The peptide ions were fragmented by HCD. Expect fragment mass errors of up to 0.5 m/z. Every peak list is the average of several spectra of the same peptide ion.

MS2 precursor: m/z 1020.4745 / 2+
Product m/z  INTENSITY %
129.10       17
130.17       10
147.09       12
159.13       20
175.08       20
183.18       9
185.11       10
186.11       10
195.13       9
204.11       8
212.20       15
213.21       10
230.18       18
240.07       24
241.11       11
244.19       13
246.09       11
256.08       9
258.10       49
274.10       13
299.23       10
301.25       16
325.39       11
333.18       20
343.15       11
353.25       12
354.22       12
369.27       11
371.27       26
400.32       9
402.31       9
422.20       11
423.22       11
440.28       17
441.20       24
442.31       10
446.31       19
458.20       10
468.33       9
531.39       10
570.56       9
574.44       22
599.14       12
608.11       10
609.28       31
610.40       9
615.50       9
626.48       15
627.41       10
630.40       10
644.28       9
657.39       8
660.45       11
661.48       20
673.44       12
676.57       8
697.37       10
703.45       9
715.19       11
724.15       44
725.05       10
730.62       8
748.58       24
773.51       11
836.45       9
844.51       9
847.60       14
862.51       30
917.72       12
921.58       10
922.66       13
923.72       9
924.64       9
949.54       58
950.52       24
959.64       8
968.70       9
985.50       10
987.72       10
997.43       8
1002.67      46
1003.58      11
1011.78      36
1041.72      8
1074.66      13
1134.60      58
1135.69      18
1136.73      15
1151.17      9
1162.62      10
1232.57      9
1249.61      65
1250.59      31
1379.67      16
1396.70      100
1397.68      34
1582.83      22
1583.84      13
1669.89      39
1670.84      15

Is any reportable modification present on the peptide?
Modifications to report: none.

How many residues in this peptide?
The peptide has 19 residues.

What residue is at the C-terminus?
Arginine [R].

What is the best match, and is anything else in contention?
  QEISWFDNASNSSGALGTR, 0.99

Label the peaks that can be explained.
m/z 159.13: immonium W
m/z 175.08: y(1)
m/z 230.18: a(2)
m/z 240.07: b(2)-H2O
m/z 258.10: b(2)
m/z 333.18: y(3)
m/z 353.25: b(3)-H2O
m/z 354.22: b(3)-NH3
m/z 371.27: b(3)
m/z 440.28: b(4)-H2O
m/z 441.20: b(4)-NH3
m/z 442.31: b(4)-NH3+i
m/z 446.31: y(4)
m/z 458.20: b(4)
m/z 574.44: y(6)
m/z 644.28: b(5)
m/z 661.48: y(7)
m/z 748.58: y(8)
m/z 773.51: b(6)-H2O
m/z 844.51: y(9)-H2O
m/z 862.51: y(9)
m/z 949.54: y(10)
m/z 950.52: y(10)+i
m/z 1011.78: precursor-H2O^2
m/z 1134.60: y(12)
m/z 1135.69: y(12)+i
m/z 1232.57: y(13)-NH3
m/z 1249.61: y(13)
m/z 1250.59: y(13)+i
m/z 1379.67: b(12)
m/z 1396.70: y(14)
m/z 1397.68: y(14)+i
m/z 1582.83: y(15)
m/z 1583.84: y(15)+i
m/z 1669.89: y(16)
m/z 1670.84: y(16)+i

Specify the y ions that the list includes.
y1, y3, y4, y6, y7, y8, y9, y10, y12, y13, y14, y15 and y16.

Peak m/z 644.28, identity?
That's b(5) at m/z 644.28, in other words the first 5 residues (QEISW), charge 1+.